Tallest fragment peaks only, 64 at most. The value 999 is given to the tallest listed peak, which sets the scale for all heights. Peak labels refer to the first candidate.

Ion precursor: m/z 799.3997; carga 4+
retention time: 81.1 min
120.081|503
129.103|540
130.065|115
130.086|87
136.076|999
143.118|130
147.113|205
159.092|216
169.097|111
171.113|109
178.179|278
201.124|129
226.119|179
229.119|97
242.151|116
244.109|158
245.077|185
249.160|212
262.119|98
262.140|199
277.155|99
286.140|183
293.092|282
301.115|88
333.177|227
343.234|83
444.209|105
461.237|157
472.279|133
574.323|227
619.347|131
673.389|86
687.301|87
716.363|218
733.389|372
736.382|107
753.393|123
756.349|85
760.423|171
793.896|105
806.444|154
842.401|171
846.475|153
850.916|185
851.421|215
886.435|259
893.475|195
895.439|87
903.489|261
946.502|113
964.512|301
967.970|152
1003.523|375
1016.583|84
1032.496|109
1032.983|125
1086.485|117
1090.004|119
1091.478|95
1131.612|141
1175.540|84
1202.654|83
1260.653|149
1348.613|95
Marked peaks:
147.113 y1 +K
262.140 y2 +D
333.177 y3 +A
461.237 y4 +Q
574.323 y5 +L
673.389 y6 +V
760.423 y7 +S
946.502 y8 +W
1003.523 y9 +G
1202.654 y11 +AK
736.382 y14(2+) +ATD(-18.01)
793.896 y15(2+) +D
850.916 y16(2+) +N
886.435 y17(2+) +A
967.970 y18(2+) +Y
1090.004 y20(2+) +DE
472.279 b4
619.347 b5 +F
733.389 b6 +N
846.475 b7 +I
903.489 b8 +G
1016.583 b9 +L
1131.612 b10 +D
1260.653 b11 +E
129.103 y1-H2O
130.086 y1-NH3
444.209 y4-NH3
842.401 y16-NH3(2+)
716.363 b6-NH3
143.118 internal IG-CO
171.113 internal IG
201.124 internal LD-CO
229.119 internal LD
242.151 internal LQ
244.109 internal GW
245.077 internal DE
262.119 internal FN
286.140 internal GLD
301.115 internal AND
120.081 Imm-F
136.076 Imm-Y
159.092 Imm-W
851.421 y16(2+) M+1
Call: KTEIFNIGLDEYANDATD(-18.01)AKGWSVLQADK
Certainty: toss-up, 60%
Next best: KTEIFNIGLDEYANDAT(-18.01)DAKGWSVLQADK [long shot, 20%]; KTEIFNIGLDEYAND(-18.01)ATDAKGWSVLQADK [long shot, 5%]
The fragments leave the site open.

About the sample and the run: Digest: trypsin. MS/MS on Orbitrap Fusion Lumos, fragmentation by HCD.